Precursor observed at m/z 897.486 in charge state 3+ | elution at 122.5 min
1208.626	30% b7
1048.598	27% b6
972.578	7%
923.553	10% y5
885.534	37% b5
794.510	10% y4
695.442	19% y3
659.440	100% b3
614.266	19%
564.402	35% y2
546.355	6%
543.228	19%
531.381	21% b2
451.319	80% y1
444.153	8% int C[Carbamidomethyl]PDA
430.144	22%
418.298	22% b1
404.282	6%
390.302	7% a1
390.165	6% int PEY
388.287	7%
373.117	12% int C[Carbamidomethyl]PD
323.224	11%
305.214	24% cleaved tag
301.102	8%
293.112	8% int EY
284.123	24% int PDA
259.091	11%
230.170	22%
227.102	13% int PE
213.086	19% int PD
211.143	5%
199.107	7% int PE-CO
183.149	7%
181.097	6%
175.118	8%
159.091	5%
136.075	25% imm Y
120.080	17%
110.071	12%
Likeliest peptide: [TMTpro]-LLQPEYC[Carbamidomethyl]PDALYEVMLK[TMTpro] (confidence 0.99)
Modifications: a TMTpro tag on the N-terminus, carbamidomethylation on C7 and a TMTpro tag on K17
Cleavages seen: 11 of 16
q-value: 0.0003
Organism: Mus musculus
Neutral mass: 2689.436 Da
Order not shown by the fragments: P4-E5, P8-Y12

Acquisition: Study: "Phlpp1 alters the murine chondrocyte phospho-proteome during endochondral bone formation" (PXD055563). Taxonomy: Mus musculus. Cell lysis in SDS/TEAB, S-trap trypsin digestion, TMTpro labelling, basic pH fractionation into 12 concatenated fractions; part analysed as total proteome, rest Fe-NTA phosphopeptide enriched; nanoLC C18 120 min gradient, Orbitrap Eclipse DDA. Recorded for this sample: material: chondrocytes; extract: total protein (unenriched); fraction: 09. Enzymatic digestion was performed using trypsin.